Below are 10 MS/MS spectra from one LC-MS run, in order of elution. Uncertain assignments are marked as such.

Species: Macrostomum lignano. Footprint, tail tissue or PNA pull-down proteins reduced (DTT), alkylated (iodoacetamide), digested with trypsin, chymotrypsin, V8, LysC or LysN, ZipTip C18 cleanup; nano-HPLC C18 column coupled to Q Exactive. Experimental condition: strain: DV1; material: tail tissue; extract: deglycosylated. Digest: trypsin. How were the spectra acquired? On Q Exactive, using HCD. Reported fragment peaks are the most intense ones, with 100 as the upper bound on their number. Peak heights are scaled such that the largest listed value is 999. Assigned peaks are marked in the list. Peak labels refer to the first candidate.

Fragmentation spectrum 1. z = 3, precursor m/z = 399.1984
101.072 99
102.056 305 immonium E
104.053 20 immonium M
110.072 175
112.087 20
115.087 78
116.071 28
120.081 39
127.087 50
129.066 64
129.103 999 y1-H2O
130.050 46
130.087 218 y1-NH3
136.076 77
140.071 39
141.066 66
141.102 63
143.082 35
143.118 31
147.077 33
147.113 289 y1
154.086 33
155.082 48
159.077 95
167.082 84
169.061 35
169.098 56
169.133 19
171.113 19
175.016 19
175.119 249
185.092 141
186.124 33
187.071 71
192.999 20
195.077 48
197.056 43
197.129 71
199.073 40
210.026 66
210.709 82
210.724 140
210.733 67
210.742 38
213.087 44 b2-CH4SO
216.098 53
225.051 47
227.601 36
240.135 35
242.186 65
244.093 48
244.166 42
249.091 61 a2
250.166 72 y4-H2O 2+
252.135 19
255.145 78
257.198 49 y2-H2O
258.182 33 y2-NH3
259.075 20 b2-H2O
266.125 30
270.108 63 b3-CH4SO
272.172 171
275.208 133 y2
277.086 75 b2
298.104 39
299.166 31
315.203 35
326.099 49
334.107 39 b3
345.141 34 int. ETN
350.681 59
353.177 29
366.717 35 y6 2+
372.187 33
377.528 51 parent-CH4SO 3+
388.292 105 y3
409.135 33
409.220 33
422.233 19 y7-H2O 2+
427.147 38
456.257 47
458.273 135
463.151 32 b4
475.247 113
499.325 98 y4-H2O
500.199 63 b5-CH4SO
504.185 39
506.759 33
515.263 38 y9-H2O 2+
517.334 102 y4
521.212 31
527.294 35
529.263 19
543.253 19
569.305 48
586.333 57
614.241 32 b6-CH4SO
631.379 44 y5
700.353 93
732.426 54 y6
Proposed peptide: M(+15.99)EGETNELKK via the M+1 peak
Confidence in the match: 0.90
Molecular formula: C48H83N13O20S; Matched intensity: 43%

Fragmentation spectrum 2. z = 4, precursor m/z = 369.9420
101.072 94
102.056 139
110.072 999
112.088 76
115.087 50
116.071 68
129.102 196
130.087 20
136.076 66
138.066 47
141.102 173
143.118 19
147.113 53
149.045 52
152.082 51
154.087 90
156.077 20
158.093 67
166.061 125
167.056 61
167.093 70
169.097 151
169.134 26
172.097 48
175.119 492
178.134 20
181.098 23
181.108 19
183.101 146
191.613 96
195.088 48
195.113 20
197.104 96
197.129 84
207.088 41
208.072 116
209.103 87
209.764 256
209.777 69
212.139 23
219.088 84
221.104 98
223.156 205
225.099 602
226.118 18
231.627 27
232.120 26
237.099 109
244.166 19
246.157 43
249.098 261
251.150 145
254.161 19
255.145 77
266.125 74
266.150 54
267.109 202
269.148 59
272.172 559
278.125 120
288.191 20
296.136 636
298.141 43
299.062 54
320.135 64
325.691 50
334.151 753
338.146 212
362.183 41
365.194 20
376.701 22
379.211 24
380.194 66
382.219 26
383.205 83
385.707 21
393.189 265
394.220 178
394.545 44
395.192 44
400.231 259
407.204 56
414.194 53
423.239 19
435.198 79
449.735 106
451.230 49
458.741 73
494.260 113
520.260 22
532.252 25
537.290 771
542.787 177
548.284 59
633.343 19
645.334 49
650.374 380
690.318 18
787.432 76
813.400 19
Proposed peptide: no reliable match

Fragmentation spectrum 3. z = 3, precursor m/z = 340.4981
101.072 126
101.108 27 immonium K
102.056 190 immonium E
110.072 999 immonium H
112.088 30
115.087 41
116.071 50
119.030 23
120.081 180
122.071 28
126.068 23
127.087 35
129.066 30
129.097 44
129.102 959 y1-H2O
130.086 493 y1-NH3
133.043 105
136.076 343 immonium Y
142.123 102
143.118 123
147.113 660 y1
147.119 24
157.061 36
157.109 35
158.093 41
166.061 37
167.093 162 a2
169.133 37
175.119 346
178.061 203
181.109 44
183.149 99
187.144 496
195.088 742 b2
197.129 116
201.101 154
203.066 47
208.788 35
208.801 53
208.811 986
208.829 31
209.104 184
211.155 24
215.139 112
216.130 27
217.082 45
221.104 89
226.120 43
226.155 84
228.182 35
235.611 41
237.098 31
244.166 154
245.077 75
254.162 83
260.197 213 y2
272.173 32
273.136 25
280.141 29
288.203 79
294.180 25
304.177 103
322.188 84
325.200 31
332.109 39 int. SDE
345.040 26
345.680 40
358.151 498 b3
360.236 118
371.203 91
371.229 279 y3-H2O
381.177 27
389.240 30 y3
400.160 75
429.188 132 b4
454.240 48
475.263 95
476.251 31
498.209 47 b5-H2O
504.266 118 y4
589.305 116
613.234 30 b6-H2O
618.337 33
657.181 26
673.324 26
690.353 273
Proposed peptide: GHYASDEIK
Confidence in the match: 0.98
Molecular formula: C44H66N12O16; Mass error: +0.5 ppm; Matched intensity: 49%

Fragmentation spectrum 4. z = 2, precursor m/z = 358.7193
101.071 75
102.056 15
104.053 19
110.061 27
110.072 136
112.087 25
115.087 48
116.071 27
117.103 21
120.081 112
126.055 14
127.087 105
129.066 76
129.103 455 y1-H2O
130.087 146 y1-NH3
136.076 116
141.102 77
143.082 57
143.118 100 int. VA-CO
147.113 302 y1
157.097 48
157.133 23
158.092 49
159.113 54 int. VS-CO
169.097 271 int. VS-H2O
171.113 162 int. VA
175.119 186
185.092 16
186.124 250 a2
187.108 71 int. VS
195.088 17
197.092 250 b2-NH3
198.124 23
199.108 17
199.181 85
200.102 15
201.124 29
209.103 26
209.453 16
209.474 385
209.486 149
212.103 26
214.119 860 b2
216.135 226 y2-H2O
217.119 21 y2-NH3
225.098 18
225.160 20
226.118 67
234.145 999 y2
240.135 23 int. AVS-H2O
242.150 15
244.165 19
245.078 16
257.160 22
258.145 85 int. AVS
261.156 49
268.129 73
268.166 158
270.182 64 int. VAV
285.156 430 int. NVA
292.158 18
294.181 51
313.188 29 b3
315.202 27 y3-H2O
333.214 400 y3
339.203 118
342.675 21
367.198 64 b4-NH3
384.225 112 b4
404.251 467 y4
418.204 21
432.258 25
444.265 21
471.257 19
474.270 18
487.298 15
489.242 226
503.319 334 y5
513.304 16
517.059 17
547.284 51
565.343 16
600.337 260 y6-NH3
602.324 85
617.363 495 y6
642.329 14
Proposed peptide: VNVAVSK
Confidence in the match: 0.50
Other contenders: VNAVVSK - 0.45

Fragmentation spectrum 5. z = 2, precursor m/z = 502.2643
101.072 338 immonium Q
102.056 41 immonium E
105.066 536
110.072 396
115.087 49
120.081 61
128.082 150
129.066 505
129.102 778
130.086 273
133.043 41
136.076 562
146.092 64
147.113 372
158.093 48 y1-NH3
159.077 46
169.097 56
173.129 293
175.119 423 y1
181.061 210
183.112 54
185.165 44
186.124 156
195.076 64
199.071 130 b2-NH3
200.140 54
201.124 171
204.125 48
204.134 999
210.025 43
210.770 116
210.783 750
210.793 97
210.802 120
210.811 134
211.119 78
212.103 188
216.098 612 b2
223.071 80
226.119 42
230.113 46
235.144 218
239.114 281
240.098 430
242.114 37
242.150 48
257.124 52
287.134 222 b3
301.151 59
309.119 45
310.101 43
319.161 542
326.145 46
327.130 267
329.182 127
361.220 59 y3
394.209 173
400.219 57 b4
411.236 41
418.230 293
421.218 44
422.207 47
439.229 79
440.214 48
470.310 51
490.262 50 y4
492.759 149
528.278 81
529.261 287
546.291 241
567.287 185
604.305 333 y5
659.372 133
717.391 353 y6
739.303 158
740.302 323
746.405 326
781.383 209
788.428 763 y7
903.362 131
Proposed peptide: SQALNESVR
Confidence in the match: 0.90
Molecular formula: C40H70N14O16; Mass error: +4.6 ppm; Matched intensity: 21%
Apparently also in the isolation window: QQSLQVDGK (2+, m/z 501.76): 147.113 = y1, 204.134 = y2, 257.124 = b2, 319.161 = y3, 418.230 = y4, 546.291 = y5, 659.372 = y6, 746.405 = y7

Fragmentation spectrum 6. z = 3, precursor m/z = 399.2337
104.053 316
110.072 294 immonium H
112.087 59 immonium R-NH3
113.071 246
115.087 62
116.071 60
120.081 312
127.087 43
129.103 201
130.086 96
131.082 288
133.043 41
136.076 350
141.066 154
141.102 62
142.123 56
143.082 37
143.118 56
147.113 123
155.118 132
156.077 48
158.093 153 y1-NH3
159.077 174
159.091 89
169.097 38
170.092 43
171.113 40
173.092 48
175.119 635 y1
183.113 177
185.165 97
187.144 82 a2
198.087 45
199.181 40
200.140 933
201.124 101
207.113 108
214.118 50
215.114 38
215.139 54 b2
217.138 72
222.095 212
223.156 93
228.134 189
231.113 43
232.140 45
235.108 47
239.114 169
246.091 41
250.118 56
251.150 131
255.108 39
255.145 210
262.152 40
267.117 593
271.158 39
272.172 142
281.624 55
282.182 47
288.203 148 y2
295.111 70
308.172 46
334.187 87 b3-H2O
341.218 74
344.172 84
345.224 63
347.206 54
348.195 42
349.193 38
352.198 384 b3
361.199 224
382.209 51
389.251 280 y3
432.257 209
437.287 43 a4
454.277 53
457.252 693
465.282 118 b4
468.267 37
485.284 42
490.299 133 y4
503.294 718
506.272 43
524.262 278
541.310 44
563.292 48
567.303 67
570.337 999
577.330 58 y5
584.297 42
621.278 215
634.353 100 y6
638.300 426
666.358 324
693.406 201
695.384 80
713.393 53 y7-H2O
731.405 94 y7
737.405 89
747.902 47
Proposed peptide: LTHLPGSTTIR
Confidence in the match: 0.99
Molecular formula: C52H90N16O16; Mass error: +6.0 ppm; Matched intensity: 18%

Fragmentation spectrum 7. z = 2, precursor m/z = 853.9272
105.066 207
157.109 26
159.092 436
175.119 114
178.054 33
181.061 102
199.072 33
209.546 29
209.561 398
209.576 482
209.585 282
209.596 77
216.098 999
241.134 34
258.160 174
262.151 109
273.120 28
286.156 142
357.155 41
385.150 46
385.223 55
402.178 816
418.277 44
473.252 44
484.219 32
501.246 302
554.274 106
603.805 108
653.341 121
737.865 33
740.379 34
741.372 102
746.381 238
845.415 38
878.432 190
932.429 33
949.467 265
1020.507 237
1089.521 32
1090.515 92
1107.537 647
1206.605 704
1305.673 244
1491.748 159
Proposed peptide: unknown

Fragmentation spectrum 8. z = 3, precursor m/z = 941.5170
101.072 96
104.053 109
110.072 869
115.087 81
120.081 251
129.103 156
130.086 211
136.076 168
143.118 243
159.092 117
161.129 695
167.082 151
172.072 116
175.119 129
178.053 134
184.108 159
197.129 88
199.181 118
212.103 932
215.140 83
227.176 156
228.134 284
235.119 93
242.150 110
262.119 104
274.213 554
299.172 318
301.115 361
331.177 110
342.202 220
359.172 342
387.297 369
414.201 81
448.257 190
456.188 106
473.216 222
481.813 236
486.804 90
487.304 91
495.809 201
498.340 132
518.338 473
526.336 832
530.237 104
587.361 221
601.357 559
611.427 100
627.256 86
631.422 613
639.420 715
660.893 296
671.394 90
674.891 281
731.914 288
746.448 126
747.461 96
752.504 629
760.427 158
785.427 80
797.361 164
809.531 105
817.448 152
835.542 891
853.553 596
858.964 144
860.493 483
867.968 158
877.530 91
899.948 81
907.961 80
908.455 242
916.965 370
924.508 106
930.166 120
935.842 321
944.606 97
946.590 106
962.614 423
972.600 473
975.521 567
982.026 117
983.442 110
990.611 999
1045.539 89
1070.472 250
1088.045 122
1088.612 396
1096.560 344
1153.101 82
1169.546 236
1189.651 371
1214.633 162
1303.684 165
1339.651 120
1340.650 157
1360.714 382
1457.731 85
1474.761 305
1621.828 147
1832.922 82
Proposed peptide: unidentified

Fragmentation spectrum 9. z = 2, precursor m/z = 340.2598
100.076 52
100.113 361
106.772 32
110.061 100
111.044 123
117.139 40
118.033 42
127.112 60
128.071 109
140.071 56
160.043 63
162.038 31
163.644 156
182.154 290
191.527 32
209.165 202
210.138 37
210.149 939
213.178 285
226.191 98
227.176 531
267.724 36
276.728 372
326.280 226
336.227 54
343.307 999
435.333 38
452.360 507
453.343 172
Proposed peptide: no confident match

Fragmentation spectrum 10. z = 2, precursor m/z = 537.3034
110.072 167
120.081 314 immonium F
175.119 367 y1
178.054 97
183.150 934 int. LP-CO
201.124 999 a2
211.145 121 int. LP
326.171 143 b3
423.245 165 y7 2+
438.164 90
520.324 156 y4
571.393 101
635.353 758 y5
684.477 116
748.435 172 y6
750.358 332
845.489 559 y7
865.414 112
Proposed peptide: DLPIDFVVR
Confidence in the match: 0.95
Molecular formula: C50H80N12O14; Mass error: +0.5 ppm; Matched intensity: 82%